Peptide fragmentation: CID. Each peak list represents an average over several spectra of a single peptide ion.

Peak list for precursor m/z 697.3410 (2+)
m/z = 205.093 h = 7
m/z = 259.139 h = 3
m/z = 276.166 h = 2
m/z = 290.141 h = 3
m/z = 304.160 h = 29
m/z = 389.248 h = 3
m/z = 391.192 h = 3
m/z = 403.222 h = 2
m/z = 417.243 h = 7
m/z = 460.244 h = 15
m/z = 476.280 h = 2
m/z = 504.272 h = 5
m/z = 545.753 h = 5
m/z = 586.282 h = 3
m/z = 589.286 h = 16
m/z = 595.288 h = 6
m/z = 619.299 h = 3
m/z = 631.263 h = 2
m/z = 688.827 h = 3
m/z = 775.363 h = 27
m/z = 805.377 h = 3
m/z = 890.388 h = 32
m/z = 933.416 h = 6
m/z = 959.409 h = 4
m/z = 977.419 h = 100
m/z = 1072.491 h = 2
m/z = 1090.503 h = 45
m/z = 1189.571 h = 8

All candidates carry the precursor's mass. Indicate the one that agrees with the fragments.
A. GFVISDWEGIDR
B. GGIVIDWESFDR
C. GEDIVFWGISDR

Choose A, GFVISDWEGIDR. The matched b and y ions number 17 for A, 1 for B and 1 for C.

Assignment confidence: 0.99
Ion assignments:
205.093	b2
276.166	a3
290.141	y2
304.160	b3
389.248	a4
403.222	y3
417.243	b4
460.244	y4
476.280	a5
504.272	b5
545.753	y9++
586.282	y10-H2O++
589.286	y5
595.288	y10++
619.299	b6
775.363	y6
805.377	b7
890.388	y7
959.409	y8-H2O
977.419	y8
1072.491	y9-H2O
1090.503	y9
1189.571	y10